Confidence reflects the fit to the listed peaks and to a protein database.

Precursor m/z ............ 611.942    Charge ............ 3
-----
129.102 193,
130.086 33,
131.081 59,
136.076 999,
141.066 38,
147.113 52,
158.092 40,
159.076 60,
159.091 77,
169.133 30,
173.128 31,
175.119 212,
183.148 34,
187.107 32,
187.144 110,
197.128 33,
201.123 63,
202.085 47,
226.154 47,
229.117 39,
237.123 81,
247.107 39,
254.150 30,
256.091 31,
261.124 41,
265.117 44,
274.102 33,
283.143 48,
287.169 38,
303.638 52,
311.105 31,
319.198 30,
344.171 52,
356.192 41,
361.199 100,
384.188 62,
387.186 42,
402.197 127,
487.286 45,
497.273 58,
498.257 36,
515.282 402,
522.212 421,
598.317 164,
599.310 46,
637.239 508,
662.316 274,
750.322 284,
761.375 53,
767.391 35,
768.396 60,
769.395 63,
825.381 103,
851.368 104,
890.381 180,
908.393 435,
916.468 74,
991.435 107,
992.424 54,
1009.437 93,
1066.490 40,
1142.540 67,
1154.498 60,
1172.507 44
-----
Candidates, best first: none found
Measured neutral mass: 1832.804 Da

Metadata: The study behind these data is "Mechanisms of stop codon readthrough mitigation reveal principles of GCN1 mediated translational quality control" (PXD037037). Species listed for the study: Caenorhabditis elegans and Homo sapiens. Proteolysis was carried out with trypsin. The instrument in this experiment was Q Exactive HF; ions were fragmented by HCD.